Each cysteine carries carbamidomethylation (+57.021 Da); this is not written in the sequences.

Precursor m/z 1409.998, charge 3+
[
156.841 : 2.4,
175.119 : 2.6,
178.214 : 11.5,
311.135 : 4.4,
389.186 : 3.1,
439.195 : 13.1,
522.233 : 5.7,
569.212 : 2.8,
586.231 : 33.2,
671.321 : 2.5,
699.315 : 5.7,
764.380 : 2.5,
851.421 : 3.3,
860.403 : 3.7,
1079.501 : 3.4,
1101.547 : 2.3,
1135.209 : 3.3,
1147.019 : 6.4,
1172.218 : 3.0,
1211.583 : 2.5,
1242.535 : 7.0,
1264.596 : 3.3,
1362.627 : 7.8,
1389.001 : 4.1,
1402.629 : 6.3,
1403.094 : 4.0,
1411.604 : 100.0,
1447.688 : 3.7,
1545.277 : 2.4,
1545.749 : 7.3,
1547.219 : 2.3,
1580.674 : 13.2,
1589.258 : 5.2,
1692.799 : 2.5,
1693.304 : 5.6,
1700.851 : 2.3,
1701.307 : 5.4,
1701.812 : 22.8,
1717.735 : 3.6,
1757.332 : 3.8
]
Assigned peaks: 175.119: y1, 860.403: y6, 1101.547: y8, 1264.596: y9, 1147.019: y18^2+, 1701.307: y29^2+, 311.135: b3, 439.195: b4, 586.231: b5, 699.315: b6, 1692.799: y29-NH3^2+, 522.233: b5-CH4SO, 671.321: a6, 389.186: internal QM[+15.9949]I, 1693.304: y29-NH3^2+ isotope
Best match: [-17.0265]-QAQQM[+15.9949]IQPQSPVAVSQSKPGCYDNGKHYQINQQWER (90%)
Theoretical neutral mass: 4226.9651 Da
Intensity explained: 30%
Species: Macaca mulatta
Order not shown by the fragments: Q1-Q3, P8-K18, P19-H27, Q29-I30, N31-E35

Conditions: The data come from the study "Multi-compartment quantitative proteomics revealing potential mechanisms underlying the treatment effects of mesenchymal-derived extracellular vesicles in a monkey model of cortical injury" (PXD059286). Derived from Macaca mulatta. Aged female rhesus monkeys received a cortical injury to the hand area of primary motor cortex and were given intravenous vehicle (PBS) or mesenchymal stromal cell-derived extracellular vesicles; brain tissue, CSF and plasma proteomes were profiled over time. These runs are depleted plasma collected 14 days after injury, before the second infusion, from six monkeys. The proteins underwent trypsin digestion. Run on Orbitrap Fusion Lumos, fragmented with HCD.